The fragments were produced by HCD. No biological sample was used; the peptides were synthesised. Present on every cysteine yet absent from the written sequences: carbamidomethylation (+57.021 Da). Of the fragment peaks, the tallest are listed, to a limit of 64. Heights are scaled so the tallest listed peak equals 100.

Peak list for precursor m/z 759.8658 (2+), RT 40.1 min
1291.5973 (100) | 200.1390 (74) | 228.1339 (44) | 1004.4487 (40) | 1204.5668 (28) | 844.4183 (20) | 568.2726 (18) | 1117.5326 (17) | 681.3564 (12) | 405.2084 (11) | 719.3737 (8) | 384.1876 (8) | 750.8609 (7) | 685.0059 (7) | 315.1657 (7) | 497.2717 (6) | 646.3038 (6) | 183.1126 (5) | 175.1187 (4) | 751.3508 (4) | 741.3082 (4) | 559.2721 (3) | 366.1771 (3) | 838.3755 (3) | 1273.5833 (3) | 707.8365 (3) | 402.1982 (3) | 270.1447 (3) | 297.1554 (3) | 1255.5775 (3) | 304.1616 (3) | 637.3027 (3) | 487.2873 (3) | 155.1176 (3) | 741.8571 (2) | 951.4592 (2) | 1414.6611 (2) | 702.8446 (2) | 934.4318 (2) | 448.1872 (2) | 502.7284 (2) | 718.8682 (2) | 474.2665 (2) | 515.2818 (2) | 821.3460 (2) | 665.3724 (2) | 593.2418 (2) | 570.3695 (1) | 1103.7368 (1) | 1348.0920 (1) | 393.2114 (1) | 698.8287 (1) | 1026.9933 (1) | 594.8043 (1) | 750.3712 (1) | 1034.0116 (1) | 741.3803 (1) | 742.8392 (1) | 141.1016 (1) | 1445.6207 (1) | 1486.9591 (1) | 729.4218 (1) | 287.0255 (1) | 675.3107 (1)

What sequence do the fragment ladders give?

In neutral form, the 2+ precursor at m/z 759.8658 has a mass of 1517.717 Da.

y series, read from the C-terminus, starting from water plus a proton (19.018):
y1 175.1187: +156.1009 = R
y2 304.1616: +129.0429 = E
y3 405.2084: +101.0468 = T
y4 568.2726: +163.0642 = Y
y5 681.3564: +113.0838 = L/I
y6 844.4183: +163.0619 = Y
y7 1004.4487: +160.0304 = C(+57.02)
y8 1117.5326: +113.0839 = L/I
y9 1204.5668: +87.0342 = S
y10 1291.5973: +87.0305 = S
Subtracting the last y ion from MH+: 227.13 = a gap that may be A + R, or L/I + N, or Q + V (this step gives no order)

b series, read from the N-terminus, beginning at a proton (1.007):
b2 228.1339: +227.1266 = a gap that may be A + R, or L/I + N, or Q + V (this step gives no order)
b3 315.1657: +87.0318 = S
b4 402.1982: +87.0325 = S
b5 515.2818: +113.0836 = L/I
b6 675.3107: +160.0289 = C(+57.02)
b7 838.3755: +163.0648 = Y
b8 951.4592: +113.0837 = L/I

Together the steps give [gap 227.1266]SSLCYLYTER, with each open stretch written as its mass. L = Leu or Ile.

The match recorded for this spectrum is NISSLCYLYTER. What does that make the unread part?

The gap of 227.1266 is NI, calculated 227.127.
Peptide mass: 1517.718 Da (calculated).

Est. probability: 0.99
Explained peaks: y1 175.1187, a2 200.1390, b2 228.1339, b3-18 297.1554, y2 304.1616, b3 315.1657, b4-18 384.1876, b4 402.1982, y3 405.2084, internal SSLC 448.1872, a5 487.2873, b5-18 497.2717, y7(2+) 502.7284, b5 515.2818, y8(2+) 559.2721, y4 568.2726, y10-18(2+) 637.3027, y10(2+) 646.3038, b6 675.3107, y5 681.3564, y11(2+) 702.8446, parent-18(2+) 750.8609, parent-17(2+) 751.3508, b7-17 821.3460, b7 838.3755, y6 844.4183, b8-17 934.4318, b8 951.4592, y7 1004.4487, y8 1117.5326, y9 1204.5668, y10-18 1273.5833, y10 1291.5973